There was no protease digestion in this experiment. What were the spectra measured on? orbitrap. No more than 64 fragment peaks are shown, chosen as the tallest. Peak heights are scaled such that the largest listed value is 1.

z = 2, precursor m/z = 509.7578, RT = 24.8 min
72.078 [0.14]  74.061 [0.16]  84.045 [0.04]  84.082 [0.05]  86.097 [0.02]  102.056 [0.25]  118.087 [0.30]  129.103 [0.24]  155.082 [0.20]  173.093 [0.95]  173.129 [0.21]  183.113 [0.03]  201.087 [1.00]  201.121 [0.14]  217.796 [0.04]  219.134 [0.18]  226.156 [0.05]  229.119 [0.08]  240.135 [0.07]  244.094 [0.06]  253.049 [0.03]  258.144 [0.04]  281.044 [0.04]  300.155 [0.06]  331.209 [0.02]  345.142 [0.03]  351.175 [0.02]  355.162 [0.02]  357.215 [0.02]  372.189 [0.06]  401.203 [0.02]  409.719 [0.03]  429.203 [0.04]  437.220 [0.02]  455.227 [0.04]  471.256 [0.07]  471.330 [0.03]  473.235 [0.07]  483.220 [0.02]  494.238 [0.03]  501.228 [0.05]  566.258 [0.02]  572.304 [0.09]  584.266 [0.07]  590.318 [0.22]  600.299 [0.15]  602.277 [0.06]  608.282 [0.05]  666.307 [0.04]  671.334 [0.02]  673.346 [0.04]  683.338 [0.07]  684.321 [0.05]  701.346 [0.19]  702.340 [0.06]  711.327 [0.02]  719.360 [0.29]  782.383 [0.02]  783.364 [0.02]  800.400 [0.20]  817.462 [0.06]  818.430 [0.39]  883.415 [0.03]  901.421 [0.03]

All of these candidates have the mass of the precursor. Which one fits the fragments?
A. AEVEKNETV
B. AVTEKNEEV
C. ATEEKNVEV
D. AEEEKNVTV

Option A. The b and y ion matches total 11 for A, 3 for B, 3 for C and 6 for D.

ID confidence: high
Fragment assignments:
m/z 201.087: b2
m/z 173.093: a2
m/z 818.430: y7
m/z 118.087: y1
m/z 719.360: y6
m/z 102.056: imm. E
m/z 590.318: y5
m/z 701.346: y6-H2O
m/z 219.134: y2
m/z 74.061: imm. T
m/z 201.121: y2-H2O
m/z 572.304: y5-H2O
m/z 229.119: internal EV
m/z 471.256: internal VEKN
m/z 240.135: internal EK-H2O
m/z 473.235: internal KNET
m/z 244.094: internal NE
m/z 300.155: b3
m/z 702.340: y6-NH3
m/z 372.189: internal EKN
m/z 501.228: internal EKNE
m/z 84.082: imm. K-NH3
m/z 84.045: imm. E-H2O
m/z 429.203: b4
m/z 258.144: internal EK
m/z 345.142: internal NET
m/z 409.719: y7^2
m/z 901.421: b8
m/z 883.415: b8-H2O
m/z 357.215: internal VEK
m/z 351.175: y6-H2O^2
m/z 783.364: b7-NH3
m/z 401.203: y7-NH3^2
m/z 671.334: b6